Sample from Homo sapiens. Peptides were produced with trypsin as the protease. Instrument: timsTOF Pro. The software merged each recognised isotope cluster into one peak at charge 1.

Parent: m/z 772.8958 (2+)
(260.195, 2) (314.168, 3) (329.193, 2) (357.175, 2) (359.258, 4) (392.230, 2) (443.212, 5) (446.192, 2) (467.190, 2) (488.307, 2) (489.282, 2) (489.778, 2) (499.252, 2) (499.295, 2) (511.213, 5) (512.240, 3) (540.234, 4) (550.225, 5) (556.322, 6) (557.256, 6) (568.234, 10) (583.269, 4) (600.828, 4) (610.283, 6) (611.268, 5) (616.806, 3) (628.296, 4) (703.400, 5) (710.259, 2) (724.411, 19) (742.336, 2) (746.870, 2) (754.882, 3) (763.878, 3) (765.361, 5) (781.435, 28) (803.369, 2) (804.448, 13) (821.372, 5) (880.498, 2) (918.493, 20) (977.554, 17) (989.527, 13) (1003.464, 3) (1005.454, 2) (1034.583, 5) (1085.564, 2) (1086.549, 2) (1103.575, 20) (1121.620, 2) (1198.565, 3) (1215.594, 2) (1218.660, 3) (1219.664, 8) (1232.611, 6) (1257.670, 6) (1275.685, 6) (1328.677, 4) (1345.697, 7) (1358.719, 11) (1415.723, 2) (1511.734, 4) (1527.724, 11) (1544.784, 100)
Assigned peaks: none
Best candidate: unidentified
Precursor neutral mass: 1543.777 Da